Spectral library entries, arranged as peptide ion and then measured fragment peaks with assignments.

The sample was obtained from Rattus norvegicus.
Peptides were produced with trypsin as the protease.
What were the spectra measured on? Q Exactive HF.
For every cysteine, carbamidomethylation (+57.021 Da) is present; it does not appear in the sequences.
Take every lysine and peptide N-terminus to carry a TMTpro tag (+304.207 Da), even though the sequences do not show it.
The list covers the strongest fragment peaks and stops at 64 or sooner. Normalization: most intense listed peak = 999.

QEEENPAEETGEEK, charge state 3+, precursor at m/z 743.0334
-----
> [1360.617,23] b9+
> [1343.596,14] b9-NH3+
> [1293.646,23] y9+
> [1275.638,19] y9-H2O+
> [1231.576,61] b8+
> [1214.549,29] b8-NH3+
> [1125.559,62] y7+
> [1107.548,34] y7-H2O+
> [1102.533,125] b7+
> [1089.539,16]
> [1085.506,53] b7-NH3+
> [1074.537,19] a7+
> [1057.514,15]
> [1031.495,103] b6+
> [1014.469,25] b6-NH3+
> [996.516,78] y6+
> [978.505,41] y6-H2O+
> [934.442,999] b5+
> [933.441,15]
> [917.419,73] b5-NH3+
> [916.431,57] b5-H2O+
> [906.448,86] a5+
> [899.407,18]
> [889.421,39]
> [867.474,172] y5+
> [849.463,28] y5-H2O+
> [837.426,14]
> [820.400,305] b4+
> [802.390,26] b4-H2O+
> [792.405,39] a4+
> [766.426,330] y4+
> [748.415,37] y4-H2O+
> [709.405,106] y3+
> [691.392,14] y3-H2O+
> [691.357,178] b3+
> [663.363,20] a3+
> [580.362,228] y2+
> [562.351,47] y2-H2O+
> [562.315,101] b2+
> [510.219,16]
> [451.320,226] y1+
> [433.273,84] b1+
> [427.182,57] internal PAEE
> [388.288,17]
> [342.129,16]
> [324.119,14]
> [323.225,18]
> [305.214,34] tag ion
> [298.140,126] internal PAE
> [288.119,22] internal ETG
> [259.092,48] internal EE
> [244.093,24] internal EN
> [241.082,38] internal EE-H2O
> [231.097,14] internal ET
> [230.170,30]
> [226.082,19] internal EN-H2O
> [213.087,19] internal ET-H2O
> [212.103,14] internal NP
> [195.076,17]
> [187.071,24] internal GE
> [169.097,81] internal PA
> [159.076,25] internal TG
> [141.102,46] internal PA-CO
> [116.070,16]
-----
Confidence: high

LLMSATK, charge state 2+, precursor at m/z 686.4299
-----
> [1372.804,198]
> [1244.704,38]
> [1218.693,47]
> [1216.735,999]
> [1210.714,683]
> [1198.728,78]
> [1192.702,51]
> [1142.691,65]
> [1142.534,53]
> [1139.685,42]
> [1067.646,81]
> [1031.565,77]
> [955.510,32]
> [954.561,225] y6+
> [921.541,97] b6+
> [903.526,56] b6-H2O+
> [886.568,55]
> [841.478,201] y5+
> [839.469,40]
> [820.494,130] b5+
> [820.408,66]
> [804.458,243]
> [802.481,46] b5-H2O+
> [749.456,167] b4+
> [721.337,47]
> [713.394,91]
> [710.437,272] y4+
> [675.401,188]
> [662.423,206] b3+
> [660.425,59]
> [634.429,34] a3+
> [623.404,121] y3+
> [616.435,48]
> [552.368,166] y2+
> [546.360,65]
> [538.352,71]
> [531.383,300] b2+
> [517.366,44]
> [508.342,56]
> [489.336,80]
> [451.320,340] y1+
> [440.283,97]
> [433.274,50]
> [418.299,420] b1+
> [404.282,45]
> [392.247,93]
> [390.304,152] a1+
> [388.288,75]
> [376.251,48]
> [373.256,44]
> [348.257,59]
> [341.193,153]
> [341.145,32]
> [323.225,160]
> [305.215,281] tag ion
> [233.180,91]
> [232.177,50]
> [230.170,210]
> [203.121,37]
> [175.119,127]
> [159.092,77]
> [136.076,161]
> [120.081,207]
> [110.071,287]
-----
Confidence: high

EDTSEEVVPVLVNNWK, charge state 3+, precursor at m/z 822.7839
-----
> [2464.470,38]
> [2309.354,26]
> [1886.021,42]
> [1787.957,98]
> [1723.994,26]
> [1659.900,54]
> [1588.866,32]
> [1531.841,55]
> [1432.772,60]
> [1389.708,28] b10+
> [1319.688,26]
> [1273.760,227] y8+
> [1261.663,28]
> [1256.734,141] y8-NH3+
> [1226.752,25]
> [1193.586,534] b8+
> [1175.576,28] b8-H2O+
> [1165.590,27] a8+
> [1094.518,686] b7+
> [1077.639,84] y6+
> [1076.508,29] b7-H2O+
> [1066.523,59] a7+
> [1060.613,65] y6-NH3+
> [995.449,999] b6+
> [994.447,59]
> [977.438,43] b6-H2O+
> [975.522,33]
> [967.454,51] a6+
> [964.554,148] y5+
> [947.529,70] y5-NH3+
> [876.454,29]
> [866.407,339] b5+
> [865.485,277] y4+
> [848.458,87] y4-NH3+
> [848.396,96] b5-H2O+
> [765.413,42]
> [751.443,153] y3+
> [737.365,163] b4+
> [734.416,26] y3-NH3+
> [720.458,30]
> [719.354,107] b4-H2O+
> [701.343,36]
> [650.332,138] b3+
> [637.401,216] y2+
> [549.284,66] b2+
> [548.374,53]
> [451.320,363] y1+
> [434.257,33] b1+
> [418.299,43]
> [409.281,49] internal VPVL
> [388.288,37]
> [381.286,35]
> [323.225,58]
> [310.213,178] internal PVL
> [305.215,71] tag ion
> [259.092,56] internal EE
> [230.170,60]
> [199.071,36]
> [197.128,209] internal VP
> [183.149,30]
> [169.134,151] internal VP-CO
> [136.076,45]
> [120.081,71]
> [110.071,75]
-----
Confidence: high

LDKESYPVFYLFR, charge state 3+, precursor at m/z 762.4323
-----
> [2285.282,754] parent+
> [2159.164,34]
> [2155.146,69]
> [2129.161,999]
> [2125.146,699]
> [2111.138,104]
> [2107.126,61]
> [2056.120,72]
> [2053.112,28]
> [2004.042,37]
> [1993.002,53]
> [1981.076,47]
> [1975.044,241]
> [1970.030,80]
> [1964.008,243]
> [1958.017,55]
> [1946.984,58]
> [1898.989,33]
> [1892.974,25]
> [1867.987,69] y12+
> [1851.019,40] b10+
> [1752.964,142] y11+
> [1711.865,27]
> [1687.952,119] b9+
> [1659.961,25] a9+
> [1596.842,89]
> [1592.829,66]
> [1540.887,122] b8+
> [1523.768,47]
> [1441.820,25] b7+
> [1344.766,163] b6+
> [1326.754,28] b6-H2O+
> [1320.664,69] y10+
> [1316.771,48] a6+
> [1191.621,142] y9+
> [1189.650,37]
> [1184.631,24]
> [1181.702,65] b5+
> [1166.614,24]
> [1155.629,22]
> [1104.589,67] y8+
> [1094.669,41] b4+
> [941.525,222] y7+
> [745.404,50] y5+
> [661.457,116]
> [598.334,34] y4+
> [564.404,34]
> [533.324,77] b2+
> [532.342,23]
> [451.320,96]
> [435.272,21] y3+
> [418.298,83] b1+
> [390.304,29] a1+
> [323.225,39]
> [322.188,21] y2+
> [305.214,69] tag ion
> [305.161,26] y2-NH3+
> [233.180,37]
> [230.170,68]
> [183.149,30]
> [175.119,105] y1+
> [136.076,66] imm Y
> [120.081,114] imm F
> [110.071,35]
-----
Confidence: high